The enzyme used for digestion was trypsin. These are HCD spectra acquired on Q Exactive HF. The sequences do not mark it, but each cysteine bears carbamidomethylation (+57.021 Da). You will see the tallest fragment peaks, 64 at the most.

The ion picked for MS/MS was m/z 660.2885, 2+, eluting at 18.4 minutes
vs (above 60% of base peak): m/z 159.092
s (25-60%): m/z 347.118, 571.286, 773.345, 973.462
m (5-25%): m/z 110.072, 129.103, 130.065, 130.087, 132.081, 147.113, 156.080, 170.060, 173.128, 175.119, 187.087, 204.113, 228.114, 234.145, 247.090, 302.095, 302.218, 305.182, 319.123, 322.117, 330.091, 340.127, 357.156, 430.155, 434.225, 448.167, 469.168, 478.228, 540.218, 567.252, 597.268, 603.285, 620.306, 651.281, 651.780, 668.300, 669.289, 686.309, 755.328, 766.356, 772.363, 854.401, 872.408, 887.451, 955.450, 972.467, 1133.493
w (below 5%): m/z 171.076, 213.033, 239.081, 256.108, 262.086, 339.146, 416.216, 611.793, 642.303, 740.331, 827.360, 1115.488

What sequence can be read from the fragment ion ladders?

The precursor, m/z 660.2885 with charge state 2+, has neutral mass 1318.562 Da.

y series, reading in from the C-terminus, initial value water plus a proton (19.018):
y1 147.113: +128.095 = K
y2 234.145: +87.032 = S
y3 305.182: +71.037 = A
y4 434.225: +129.043 = E
y5 571.286: +137.061 = H
y6 686.309: +115.023 = a gap consistent with D
y7 773.345: +87.036 = S
y8 872.408: +99.063 = V
y9 973.462: +101.054 = T
y10 1133.493: +160.031 = C(+57.02)
Between the last y ion and the whole peptide (MH+): 186.08 = W

b series, N-terminal end first, starting from the mass of a proton (1.007):
b2 347.118: +346.111 = a gap that fits C(+57.02) + W (order open)
b3 448.167: +101.049 = T

Together the steps give WCTVS[115.023]HEASK, with each open stretch written as its mass.

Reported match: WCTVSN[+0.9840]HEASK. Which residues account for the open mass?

115.023: N[+0.9840], 115.027 by calculation
The peptide's calculated mass is 1318.561 Da.

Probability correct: 99%
Peak identities: 110.072 is immonium H, 129.103 is y1-H2O, 130.087 is y1-NH3, 147.113 is y1, 159.092 is immonium W, 234.145 is y2, 262.086 is int(CT), 305.182 is y3, 319.123 is a2, 322.117 is int(SN[+0.9840]H-H2O), 340.127 is int(SN[+0.9840]H), 347.118 is b2, 416.216 is y4-H2O, 430.155 is b3-H2O, 434.225 is y4, 448.167 is b3, 469.168 is int(SN[+0.9840]HE), 478.228 is y9-H2O++, 567.252 is y10++, 571.286 is y5, 651.281 is precursor-H2O++, 651.780 is precursor-NH3++, 668.300 is y6-H2O, 669.289 is y6-NH3, 686.309 is y6, 755.328 is y7-H2O, 773.345 is y7, 854.401 is y8-H2O, 872.408 is y8, 955.450 is y9-H2O, 973.462 is y9, 1115.488 is y10-H2O, 1133.493 is y10